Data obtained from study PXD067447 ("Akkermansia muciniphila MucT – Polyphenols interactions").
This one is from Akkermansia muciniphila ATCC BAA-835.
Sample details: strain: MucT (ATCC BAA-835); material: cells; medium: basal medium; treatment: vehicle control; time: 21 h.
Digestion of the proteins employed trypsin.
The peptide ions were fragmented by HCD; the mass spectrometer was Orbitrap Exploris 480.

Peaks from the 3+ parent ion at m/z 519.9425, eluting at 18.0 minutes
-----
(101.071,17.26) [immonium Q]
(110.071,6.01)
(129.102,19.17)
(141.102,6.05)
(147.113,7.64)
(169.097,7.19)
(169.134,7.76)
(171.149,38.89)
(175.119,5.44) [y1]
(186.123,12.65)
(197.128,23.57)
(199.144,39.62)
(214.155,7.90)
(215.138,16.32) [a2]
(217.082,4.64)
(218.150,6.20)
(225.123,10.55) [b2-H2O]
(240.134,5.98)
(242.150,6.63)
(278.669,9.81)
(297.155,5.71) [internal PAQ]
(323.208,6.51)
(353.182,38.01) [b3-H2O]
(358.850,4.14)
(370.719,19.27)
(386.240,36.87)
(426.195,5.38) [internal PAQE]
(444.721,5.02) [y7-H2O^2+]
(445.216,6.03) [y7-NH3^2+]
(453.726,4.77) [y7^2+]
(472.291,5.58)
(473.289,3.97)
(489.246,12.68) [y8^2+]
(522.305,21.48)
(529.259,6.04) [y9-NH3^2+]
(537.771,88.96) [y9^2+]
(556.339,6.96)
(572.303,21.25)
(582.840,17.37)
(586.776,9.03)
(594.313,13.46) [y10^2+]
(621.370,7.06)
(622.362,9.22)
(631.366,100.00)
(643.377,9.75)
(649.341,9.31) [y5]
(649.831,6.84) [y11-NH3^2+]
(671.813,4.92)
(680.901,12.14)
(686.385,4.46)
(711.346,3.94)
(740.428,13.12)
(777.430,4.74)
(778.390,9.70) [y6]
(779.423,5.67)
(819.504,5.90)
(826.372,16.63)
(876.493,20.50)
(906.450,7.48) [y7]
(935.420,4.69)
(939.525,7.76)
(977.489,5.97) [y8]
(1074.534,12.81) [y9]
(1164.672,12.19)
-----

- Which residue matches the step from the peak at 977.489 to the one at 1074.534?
  The spacing of 97.045 matches proline (P), whose residue mass is 97.053.

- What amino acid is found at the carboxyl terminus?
  R, that is, arginine.

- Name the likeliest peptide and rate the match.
  ELQIPAQEKTMNR
ID confidence: confident, 99%
Likely also present: VVVPPKGAAPSAVPAAK (3+), giving y1 = 147.11; b2 = 199.14; y2 = 218.15; y4 = 386.24; y7 = 643.38; y8 = 740.43; b9 = 819.50; y11 = 939.53; y13 = 1164.67